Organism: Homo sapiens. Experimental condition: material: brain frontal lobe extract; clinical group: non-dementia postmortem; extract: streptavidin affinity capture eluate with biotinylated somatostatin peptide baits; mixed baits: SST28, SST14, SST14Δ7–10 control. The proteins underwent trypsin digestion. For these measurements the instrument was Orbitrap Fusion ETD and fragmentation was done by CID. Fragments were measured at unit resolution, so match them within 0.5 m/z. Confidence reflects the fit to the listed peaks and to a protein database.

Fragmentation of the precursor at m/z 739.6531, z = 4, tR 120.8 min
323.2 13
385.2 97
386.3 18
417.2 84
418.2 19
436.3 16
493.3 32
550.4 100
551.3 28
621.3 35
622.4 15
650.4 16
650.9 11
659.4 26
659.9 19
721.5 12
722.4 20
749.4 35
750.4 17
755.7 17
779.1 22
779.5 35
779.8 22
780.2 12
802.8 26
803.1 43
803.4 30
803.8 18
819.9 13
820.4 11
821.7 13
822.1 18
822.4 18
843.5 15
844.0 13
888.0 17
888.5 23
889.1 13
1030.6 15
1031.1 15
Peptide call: SLVGLGGTK(itraq8)SISISVAGGGGGFGAAGGFGGR
Confidence in the match: highly likely
Mods: an iTRAQ 8-plex tag on K9; Backbone bonds with an ion: 9 of 30; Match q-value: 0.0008; Neutral mass: 2954.583 Da; Stretches of unproven order: S1-I11, S12-S14, V15-A16, G23-A24, F28-R31
Peaks accounted for:
- y4, 436.3
- y5, 493.3
- y6, 550.4
- y7, 621.3
- y9, 749.4
- y20^2, 819.9
- b11^2, 659.4
- b14^2, 803.1
- b16^2, 888.5
- b21^2, 1031.1
- y6 isotope, 551.3
- y7 isotope, 622.4
- y9 isotope, 750.4